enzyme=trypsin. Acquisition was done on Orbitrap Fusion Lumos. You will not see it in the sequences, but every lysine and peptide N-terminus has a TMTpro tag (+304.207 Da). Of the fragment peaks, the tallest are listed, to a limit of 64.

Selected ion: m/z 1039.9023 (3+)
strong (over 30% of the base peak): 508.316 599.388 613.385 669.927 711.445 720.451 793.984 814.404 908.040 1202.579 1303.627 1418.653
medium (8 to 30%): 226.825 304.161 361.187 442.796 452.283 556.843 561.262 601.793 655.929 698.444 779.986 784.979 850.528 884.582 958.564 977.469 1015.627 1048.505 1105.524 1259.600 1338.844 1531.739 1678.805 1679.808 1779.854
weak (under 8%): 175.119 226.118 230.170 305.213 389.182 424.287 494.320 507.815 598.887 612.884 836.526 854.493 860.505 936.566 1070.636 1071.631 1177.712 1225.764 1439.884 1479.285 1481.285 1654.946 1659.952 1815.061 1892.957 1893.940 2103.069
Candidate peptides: {"FKMPIITFIDTPGAYPGVGAEER": "99%"}
Modified residues: only the fixed ones; Formula: C132[13C]14H227N29[15N]4O39S; Calculated mass: 3116.6866 Da; Matched intensity: 82%; Bond coverage: 18 of 22
Marked peaks:
y1 175.119
internal PGA 226.118
y2 304.161
tag ion 305.213
internal PGAY 389.182
a1 424.287
b2^2 442.796
b1 452.283
b3^2 508.316
b4^2 556.843
y5 561.262
y12^2 601.793
b5^2 613.385
b6^2 669.927
b7-H2O^2 711.445
b7^2 720.451
b8-H2O^2 784.979
b8^2 793.984
y8 814.404
b9^2 850.528
b2 884.582
b10^2 908.040
b11^2 958.564
y9 977.469
b3 1015.627
y10 1048.505
y11 1105.524
y12 1202.579
b5 1225.764
y13 1303.627
b6 1338.844
y14 1418.653
b7 1439.884
y15 1531.739
y16 1678.805
y16 M+1 1679.808
y17 1779.854
b10 1815.061
y20 2103.069